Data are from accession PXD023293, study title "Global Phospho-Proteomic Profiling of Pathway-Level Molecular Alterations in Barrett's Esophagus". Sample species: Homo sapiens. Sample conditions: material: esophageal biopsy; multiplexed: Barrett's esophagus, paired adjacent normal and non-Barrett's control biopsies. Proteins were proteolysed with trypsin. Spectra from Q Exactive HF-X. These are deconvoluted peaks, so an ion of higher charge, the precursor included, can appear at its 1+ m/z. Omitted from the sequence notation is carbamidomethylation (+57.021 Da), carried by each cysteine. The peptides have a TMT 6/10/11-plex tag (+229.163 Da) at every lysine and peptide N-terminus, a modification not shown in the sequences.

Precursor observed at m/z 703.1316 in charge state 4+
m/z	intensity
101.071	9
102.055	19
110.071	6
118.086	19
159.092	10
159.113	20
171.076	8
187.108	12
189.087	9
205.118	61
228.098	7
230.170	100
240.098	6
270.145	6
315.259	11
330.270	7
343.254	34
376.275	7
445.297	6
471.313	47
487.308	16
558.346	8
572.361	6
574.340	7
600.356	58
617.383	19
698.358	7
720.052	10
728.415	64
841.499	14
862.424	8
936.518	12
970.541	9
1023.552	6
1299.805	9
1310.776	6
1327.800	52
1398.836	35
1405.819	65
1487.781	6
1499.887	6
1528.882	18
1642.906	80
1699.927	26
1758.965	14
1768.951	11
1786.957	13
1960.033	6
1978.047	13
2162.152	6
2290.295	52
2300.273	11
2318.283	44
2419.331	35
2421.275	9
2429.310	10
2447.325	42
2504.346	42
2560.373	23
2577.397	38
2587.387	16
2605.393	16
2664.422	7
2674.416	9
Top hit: LQEQLEKAEDGSSSKEGTSV
Confidence: high
Formula: C110[13C]12H204N27[15N]3O44
Error: +0.4 ppm
Protein: Ribosome-binding protein 1 (RRBP1, Q9P2E9)
Residues: 1391-1410
Taxon: Homo sapiens
Order not shown by the fragments: E9-D10, S14-K15
Identified fragments: {"118.086": "y1", "205.118": "y2", "936.518": "y7", "1023.552": "y8", "343.254": "b1", "471.313": "b2", "600.356": "b3", "728.415": "b4", "841.499": "b5", "970.541": "b6", "1327.800": "b7", "1398.836": "b8", "1642.906": "b10", "1699.927": "b11", "1786.957": "b12", "2318.283": "b15", "2447.325": "b16", "2504.346": "b17", "2605.393": "b18", "187.108": "y2-H2O", "1310.776": "b7-NH3", "1768.951": "b12-H2O", "2300.273": "b15-H2O", "2429.310": "b16-H2O", "2587.387": "b18-H2O", "2674.416": "b19-H2O", "315.259": "a1", "572.361": "a3", "1299.805": "a7", "1758.965": "a12", "2290.295": "a15", "2419.331": "a16", "2577.397": "a18", "171.076": "int. TS-H2O", "189.087": "int. TS", "445.297": "int. SK", "487.308": "int. EK", "558.346": "int. EKA", "574.340": "int. SKE", "101.071": "Imm-Q", "102.055": "Imm-E", "230.170": "cleaved tag"}